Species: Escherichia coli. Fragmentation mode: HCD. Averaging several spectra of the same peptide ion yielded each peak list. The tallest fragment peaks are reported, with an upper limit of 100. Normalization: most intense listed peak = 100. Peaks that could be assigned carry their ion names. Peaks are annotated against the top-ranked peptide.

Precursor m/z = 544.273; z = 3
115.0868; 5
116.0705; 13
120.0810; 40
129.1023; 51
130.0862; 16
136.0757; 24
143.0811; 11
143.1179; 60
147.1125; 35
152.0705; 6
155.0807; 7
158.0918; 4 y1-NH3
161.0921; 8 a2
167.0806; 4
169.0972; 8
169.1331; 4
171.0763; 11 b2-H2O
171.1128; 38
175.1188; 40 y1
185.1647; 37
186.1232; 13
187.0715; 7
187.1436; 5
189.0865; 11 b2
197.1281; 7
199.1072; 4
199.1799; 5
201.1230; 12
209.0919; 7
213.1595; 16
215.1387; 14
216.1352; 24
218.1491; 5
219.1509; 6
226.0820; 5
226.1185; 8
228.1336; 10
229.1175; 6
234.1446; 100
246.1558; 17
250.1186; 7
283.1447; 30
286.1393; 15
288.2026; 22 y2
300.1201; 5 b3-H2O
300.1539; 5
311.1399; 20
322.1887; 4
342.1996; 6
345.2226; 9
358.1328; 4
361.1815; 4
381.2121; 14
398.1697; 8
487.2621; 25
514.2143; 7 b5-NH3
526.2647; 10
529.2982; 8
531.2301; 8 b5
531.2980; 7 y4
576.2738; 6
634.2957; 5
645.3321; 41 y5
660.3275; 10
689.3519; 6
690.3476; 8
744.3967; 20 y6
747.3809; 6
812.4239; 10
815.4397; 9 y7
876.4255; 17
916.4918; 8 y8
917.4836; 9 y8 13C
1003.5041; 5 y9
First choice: STENVPSTAVNNELR [very strong]
Mods: none | Calculated mass: 1629.7958 Da | Share of listed intensity explained: 20% | Cleavages seen: 10 of 14 | Protein match: Phosphotransferase RcsD (rcsD, P39838) | Order taken from the database: S1-T2, E3-V5, N12-E13